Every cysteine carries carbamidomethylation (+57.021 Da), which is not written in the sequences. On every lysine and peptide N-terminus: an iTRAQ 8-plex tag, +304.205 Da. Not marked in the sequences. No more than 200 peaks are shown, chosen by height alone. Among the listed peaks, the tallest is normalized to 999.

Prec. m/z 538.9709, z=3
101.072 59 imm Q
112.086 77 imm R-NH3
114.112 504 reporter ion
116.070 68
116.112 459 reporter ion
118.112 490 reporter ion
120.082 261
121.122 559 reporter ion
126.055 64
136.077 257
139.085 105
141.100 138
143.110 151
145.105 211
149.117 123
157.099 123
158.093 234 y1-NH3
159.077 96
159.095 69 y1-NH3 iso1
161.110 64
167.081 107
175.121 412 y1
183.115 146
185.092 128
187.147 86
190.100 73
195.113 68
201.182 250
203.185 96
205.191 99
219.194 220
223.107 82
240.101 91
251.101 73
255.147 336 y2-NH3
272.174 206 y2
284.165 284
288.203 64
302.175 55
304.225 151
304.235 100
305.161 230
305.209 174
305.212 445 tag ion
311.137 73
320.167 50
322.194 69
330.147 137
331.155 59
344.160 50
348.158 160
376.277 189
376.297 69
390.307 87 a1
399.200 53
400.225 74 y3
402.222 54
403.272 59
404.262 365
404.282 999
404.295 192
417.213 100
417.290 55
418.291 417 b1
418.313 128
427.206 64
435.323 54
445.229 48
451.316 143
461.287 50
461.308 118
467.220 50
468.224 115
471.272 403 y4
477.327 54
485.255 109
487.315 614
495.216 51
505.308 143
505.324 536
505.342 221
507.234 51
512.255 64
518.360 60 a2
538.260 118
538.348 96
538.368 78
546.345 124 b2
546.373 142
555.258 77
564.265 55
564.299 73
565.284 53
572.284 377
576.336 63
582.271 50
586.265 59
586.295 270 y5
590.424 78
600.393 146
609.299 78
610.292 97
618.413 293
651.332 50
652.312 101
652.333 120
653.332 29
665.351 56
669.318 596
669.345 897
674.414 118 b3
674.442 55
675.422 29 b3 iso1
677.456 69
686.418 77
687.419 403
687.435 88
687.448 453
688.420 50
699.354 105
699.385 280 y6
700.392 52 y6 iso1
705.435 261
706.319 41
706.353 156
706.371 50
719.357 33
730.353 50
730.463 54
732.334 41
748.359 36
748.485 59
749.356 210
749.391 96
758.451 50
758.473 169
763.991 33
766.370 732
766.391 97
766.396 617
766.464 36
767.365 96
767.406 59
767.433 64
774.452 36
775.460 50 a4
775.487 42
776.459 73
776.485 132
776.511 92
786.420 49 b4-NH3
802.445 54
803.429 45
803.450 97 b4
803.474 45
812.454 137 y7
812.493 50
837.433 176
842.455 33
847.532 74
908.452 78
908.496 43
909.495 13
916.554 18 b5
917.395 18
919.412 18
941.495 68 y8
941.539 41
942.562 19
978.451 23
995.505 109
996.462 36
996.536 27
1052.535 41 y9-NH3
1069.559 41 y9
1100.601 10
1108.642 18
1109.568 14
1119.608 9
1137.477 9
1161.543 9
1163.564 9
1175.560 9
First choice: LQQEILDAQPR (prob. 99%)
Molecular formula: C63[13C]7H119N20[15N]O22
Calculated monoisotopic mass: 1613.9044 Da
Precursor mass error: -8.4 ppm
Explained intensity: 25%
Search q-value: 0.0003
From protein: HP domain-containing protein (AVIL, A0ABI7X9F4)
Residues: 607-617
Residues whose order the peaks leave open: none

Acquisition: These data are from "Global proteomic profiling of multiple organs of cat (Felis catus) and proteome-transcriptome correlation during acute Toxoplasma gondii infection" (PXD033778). Biological source: Felis catus. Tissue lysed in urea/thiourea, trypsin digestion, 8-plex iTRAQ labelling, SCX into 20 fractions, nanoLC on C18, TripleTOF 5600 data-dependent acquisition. Conditions of this sample: time: 7 days post-infection. The protease used was trypsin. Source instrument: TripleTOF 5600.